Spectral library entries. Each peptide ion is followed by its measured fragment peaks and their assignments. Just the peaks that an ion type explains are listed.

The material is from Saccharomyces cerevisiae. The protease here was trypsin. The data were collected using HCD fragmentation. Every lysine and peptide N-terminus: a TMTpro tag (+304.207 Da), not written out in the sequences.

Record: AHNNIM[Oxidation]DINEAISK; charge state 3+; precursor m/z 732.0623
(305.214,0.33) <tag ion>
(371.202,0.80) <b4++>
(376.252,0.23) <b1>
(427.743,0.20) <b5++>
(451.320,0.91) <y1>
(513.311,0.24) <b2>
(538.353,1.00) <y2>
(558.777,0.30) <b7++>
(651.438,0.42) <y3>
(722.474,0.27) <y4>
(741.390,0.18) <b4>
(854.480,0.20) <b5>
(965.559,0.16) <y6>
(966.560,0.19) <y6 isotope>
Assignment confidence: 99%

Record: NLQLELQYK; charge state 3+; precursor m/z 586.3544
(136.076,0.13) <imm Y>
(215.138,0.08) <int. LE-CO>
(225.123,0.13) <int. LE-H2O>
(242.149,0.16) <int. LQ>
(243.134,0.21) <int. LE>
(305.214,0.09) <tag ion>
(419.257,0.55) <b1>
(451.320,0.82) <y1>
(504.346,0.09) <a2>
(532.341,0.45) <b2>
(614.383,0.82) <y2>
(632.404,0.06) <a3>
(660.400,1.00) <b3>
(724.427,0.07) <y3-H2O>
(725.416,0.20) <y3-NH3>
(742.442,0.12) <y3>
(773.484,0.26) <b4>
(855.526,0.11) <y4>
(874.530,0.08) <a5>
(902.526,0.52) <b5>
(903.528,0.59) <b5 isotope>
(984.571,0.05) <y5>
(1015.607,0.06) <b6>
(1016.606,0.07) <b6 isotope>
Assignment confidence: 99%

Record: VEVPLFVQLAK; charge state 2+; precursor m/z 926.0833
(120.081,0.12) <imm F>
(305.214,0.21) <tag ion>
(358.212,0.19) <int. PLF>
(376.287,0.26) <a1>
(404.283,0.35) <b1>
(451.320,0.56) <y1>
(522.356,0.20) <y2>
(533.326,1.00) <b2>
(604.404,0.18) <a3>
(632.395,0.75) <b3>
(635.440,0.22) <y3>
(763.499,0.23) <y4>
(842.527,0.28) <b5>
(862.570,0.18) <y5>
(989.595,0.20) <b6>
(1009.634,0.23) <y6>
(1088.664,0.25) <b7>
(1219.773,0.64) <y8>
Assignment confidence: 99%

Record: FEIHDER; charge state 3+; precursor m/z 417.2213
(110.071,0.53) <imm H>
(112.087,0.02) <imm R-NH3>
(120.081,0.17) <imm F>
(158.092,0.06) <y1-NH3>
(175.119,0.33) <y1>
(217.082,0.03) <int. DE-CO>
(223.155,0.02) <int. IH-CO>
(245.077,0.02) <int. DE>
(251.150,0.04) <int. IH>
(253.093,0.16) <int. HD>
(278.627,0.36) <y4++>
(286.151,0.04) <y2-H2O>
(287.135,0.05) <y2-NH3>
(304.161,1.00) <y2>
(305.214,0.15) <tag ion>
(335.169,0.02) <y5++>
(364.125,0.03) <int. HDE-H2O>
(366.177,0.02) <int. IHD>
(382.136,0.03) <int. HDE>
(402.162,0.04) <y3-NH3>
(419.188,0.35) <y3>
(424.288,0.17) <a1>
(452.283,0.53) <b1>
(495.219,0.02) <int. EIHD>
(539.221,0.06) <y4-NH3>
(553.331,0.16) <a2>
(556.247,0.35) <y4>
(581.326,0.58) <b2>
(666.415,0.05) <a3>
(669.331,0.13) <y5>
(694.409,0.07) <b3>
(780.363,0.04) <y6-H2O>
(798.373,0.12) <y6>
Assignment confidence: 99%